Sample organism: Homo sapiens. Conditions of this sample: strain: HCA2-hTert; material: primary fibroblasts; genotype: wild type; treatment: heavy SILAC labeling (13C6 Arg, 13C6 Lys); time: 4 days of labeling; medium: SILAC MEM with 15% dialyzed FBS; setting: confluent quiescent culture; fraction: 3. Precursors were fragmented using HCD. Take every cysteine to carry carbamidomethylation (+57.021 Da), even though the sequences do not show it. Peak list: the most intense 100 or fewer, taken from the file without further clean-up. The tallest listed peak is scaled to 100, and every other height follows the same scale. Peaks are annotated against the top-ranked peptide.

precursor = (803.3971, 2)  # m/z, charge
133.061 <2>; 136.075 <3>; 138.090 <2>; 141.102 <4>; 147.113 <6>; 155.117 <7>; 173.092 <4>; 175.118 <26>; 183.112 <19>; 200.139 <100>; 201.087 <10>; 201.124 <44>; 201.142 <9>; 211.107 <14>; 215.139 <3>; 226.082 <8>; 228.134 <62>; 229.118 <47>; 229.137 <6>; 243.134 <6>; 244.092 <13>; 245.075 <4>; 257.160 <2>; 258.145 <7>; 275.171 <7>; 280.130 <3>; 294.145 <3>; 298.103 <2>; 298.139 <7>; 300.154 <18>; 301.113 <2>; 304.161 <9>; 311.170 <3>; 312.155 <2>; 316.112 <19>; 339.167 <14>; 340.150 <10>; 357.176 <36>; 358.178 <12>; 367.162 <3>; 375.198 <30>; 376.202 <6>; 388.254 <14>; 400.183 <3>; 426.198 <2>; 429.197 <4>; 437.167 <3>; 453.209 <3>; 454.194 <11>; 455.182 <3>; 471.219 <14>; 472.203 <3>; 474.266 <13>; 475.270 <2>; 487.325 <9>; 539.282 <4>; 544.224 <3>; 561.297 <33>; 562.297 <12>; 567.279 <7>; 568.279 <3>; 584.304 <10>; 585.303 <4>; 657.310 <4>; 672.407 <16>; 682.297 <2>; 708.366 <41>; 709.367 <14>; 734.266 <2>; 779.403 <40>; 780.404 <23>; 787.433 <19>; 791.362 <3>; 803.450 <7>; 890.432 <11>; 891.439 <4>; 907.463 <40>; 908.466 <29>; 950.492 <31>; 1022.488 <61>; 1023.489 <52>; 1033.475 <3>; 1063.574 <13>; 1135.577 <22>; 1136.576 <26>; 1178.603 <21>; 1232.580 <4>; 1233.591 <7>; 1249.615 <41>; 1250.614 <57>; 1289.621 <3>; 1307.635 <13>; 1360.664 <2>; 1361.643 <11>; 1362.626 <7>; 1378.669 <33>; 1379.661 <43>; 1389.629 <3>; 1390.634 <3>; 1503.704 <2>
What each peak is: {"173.092": "internal AE-CO", "175.118": "y1", "200.139": "a2", "201.087": "internal AE", "201.124": "internal LD-CO", "201.142": "a2 iso1", "211.107": "b2-NH3", "215.139": "internal LE-CO", "226.082": "internal EN-H2O", "228.134": "b2", "229.118": "internal LD", "229.137": "b2 iso1", "243.134": "internal LE", "244.092": "internal EN", "258.145": "internal SVA", "300.154": "internal VAE", "304.161": "y2", "339.167": "b3-H2O", "340.150": "b3-NH3", "357.176": "b3", "358.178": "b3 iso1", "375.198": "y3", "376.202": "y3 iso1", "453.209": "b4-H2O", "454.194": "b4-NH3", "471.219": "b4", "472.203": "internal ENLD", "474.266": "y4", "475.270": "y4 iso1", "561.297": "y5", "562.297": "y5 iso1", "567.279": "b5-NH3", "568.279": "b5-NH3 iso1", "584.304": "b5", "585.303": "b5 iso1", "682.297": "b6-NH3", "708.366": "y6", "709.367": "y6 iso1", "779.403": "y7", "780.404": "y7 iso1", "890.432": "y8-NH3", "891.439": "y8-NH3 iso1", "907.463": "y8", "908.466": "y8 iso1", "1022.488": "y9", "1023.489": "y9 iso1", "1135.577": "y10", "1136.576": "y10 iso1", "1232.580": "y11-NH3", "1249.615": "y11", "1250.614": "y11 iso1", "1378.669": "y12"}
Proposed peptide: NLENLDQAFSVAER - almost certain
Error: +0.1 ppm; Share of listed intensity explained: 76%; Backbone bonds with an ion: 12 of 13; Protein: Plectin (PLEC, Q15149); Precursor neutral mass: 1604.780 Da; Order taken from the database: N1-L2